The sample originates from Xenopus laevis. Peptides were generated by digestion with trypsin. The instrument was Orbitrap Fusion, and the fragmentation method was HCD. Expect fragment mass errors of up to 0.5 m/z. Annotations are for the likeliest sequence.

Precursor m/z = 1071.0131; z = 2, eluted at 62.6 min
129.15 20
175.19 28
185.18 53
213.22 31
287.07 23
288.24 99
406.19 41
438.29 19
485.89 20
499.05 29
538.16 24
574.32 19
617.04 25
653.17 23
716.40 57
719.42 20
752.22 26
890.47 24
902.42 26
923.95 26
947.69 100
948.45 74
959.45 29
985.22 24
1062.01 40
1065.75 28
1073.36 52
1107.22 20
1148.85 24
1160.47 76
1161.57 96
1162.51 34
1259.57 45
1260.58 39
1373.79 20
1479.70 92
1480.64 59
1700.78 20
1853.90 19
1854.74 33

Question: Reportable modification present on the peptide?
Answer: No, nothing to report.

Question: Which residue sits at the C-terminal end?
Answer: Lysine (K)

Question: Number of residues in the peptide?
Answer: It has 20 residues.

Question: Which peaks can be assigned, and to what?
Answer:
406.19	y4
716.40	y6
902.42	y8
959.45	y9
1073.36	y10
1160.47	y11
1259.57	y12
1479.70	y14
213.22	b2
499.05	b5
719.42	b7
129.15	y1-18
185.18	a2
1062.01	p-18^2+
1260.58	y12 iso1
1480.64	y14 iso1

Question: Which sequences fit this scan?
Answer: IVDNGYGYVSNGSVYFSTAK
ID confidence: 99%